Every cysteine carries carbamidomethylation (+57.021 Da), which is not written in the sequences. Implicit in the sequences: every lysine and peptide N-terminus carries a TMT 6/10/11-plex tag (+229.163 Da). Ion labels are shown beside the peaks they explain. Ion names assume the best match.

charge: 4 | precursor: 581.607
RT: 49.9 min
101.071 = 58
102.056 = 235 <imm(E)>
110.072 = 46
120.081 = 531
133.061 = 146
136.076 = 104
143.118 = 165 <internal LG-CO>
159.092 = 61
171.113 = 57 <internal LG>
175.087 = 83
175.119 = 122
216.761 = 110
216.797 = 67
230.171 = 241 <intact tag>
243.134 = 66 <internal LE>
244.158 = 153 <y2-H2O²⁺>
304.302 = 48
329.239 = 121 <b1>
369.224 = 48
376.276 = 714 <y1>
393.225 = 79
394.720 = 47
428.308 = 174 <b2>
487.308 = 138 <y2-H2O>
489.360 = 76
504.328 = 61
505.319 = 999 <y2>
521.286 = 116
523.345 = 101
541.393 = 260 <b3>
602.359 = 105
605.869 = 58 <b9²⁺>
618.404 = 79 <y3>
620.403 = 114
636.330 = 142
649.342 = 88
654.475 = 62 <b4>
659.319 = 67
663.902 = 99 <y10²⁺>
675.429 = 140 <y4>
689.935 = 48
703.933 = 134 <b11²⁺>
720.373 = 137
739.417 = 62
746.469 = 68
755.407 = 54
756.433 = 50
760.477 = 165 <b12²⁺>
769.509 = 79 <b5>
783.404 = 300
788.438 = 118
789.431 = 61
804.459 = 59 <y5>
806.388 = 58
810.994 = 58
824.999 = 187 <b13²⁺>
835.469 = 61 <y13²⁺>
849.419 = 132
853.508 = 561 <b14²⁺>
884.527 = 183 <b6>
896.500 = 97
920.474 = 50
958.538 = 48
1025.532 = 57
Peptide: VVILDDLGRPVLEGIEK (confident)
Modified residues: only the fixed ones; Formula: C100[13C]8H185N23[15N]2O30; Calculated monoisotopic mass: 2322.3928 Da; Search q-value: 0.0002; Observed mass: 2322.399 Da
Probably co-isolated: WYGFLEAQQAFR, charge 3, m/z 582.31; its peaks: y1 175.119, y3 393.225, y4 521.286, y5 649.342, b4 783.404, y7 849.419, b6 1025.532

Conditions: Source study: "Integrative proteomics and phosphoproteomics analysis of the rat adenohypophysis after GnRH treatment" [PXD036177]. Taxonomy: Rattus norvegicus. Sample details: material: adenohypophysis; multiplexed conditions: negative control and GnRH (gonadorelin) treated. Protease: trypsin. The spectra come from Q Exactive HF, and fragmentation was by HCD.